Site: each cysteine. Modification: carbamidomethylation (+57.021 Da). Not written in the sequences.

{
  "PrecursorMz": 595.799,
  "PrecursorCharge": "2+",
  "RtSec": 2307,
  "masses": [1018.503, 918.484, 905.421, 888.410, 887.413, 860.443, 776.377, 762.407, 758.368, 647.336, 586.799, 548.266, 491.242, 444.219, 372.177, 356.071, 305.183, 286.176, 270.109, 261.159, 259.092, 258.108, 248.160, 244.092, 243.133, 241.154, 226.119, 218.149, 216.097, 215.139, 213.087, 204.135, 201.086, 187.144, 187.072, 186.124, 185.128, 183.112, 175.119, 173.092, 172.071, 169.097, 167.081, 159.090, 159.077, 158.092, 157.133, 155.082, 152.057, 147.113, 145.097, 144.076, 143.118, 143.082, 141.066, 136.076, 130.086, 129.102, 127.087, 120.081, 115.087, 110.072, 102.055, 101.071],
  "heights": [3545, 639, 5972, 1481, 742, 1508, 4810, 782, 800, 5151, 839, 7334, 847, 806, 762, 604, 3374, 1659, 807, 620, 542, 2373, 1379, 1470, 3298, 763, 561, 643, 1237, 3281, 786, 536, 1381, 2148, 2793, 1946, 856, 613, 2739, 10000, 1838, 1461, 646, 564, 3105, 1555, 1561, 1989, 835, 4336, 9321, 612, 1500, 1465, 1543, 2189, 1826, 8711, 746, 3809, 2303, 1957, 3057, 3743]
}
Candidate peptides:
* TALEEVGGEGTK	99%
PTMs: none; Elemental formula: C49H83N13O21; Theoretical neutral mass: 1189.5826 Da; Matched intensity: 66%; Bonds covered: 9 of 11; Protein: EF-hand domain-containing protein (D9Q98_009444, A0A9D4TF75); Location: 177-188; Organism: Chlorella vulgaris
Assignments: [(102.055, "immonium E"), (129.102, "y1-H2O"), (130.086, "y1-NH3"), (141.066, "internal-GT-H2O"), (145.097, "a2"), (147.113, "y1"), (155.082, "b2-H2O"), (157.133, "internal-AL-CO"), (159.077, "internal-GT"), (173.092, "b2"), (185.128, "internal-AL"), (187.072, "internal-GE"), (215.139, "internal-LE-CO"), (243.133, "internal-LE"), (244.092, "internal-GGE"), (248.160, "y2"), (259.092, "internal-EE"), (286.176, "b3"), (305.183, "y3"), (372.177, "internal-LEE"), (491.242, "y5"), (548.266, "y6"), (647.336, "y7"), (758.368, "y8-H2O"), (776.377, "y8"), (887.413, "y9-H2O"), (905.421, "y9"), (1018.503, "y10")]

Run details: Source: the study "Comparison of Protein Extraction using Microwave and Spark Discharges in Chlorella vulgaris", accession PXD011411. The specimen is from Chlorella vulgaris. Experimental condition: material: whole cells; treatment: spark discharge; extract: pellet; time: directly processed. Cleaved with trypsin. Spectra were acquired by HCD fragmentation; the instrument was Q Exactive.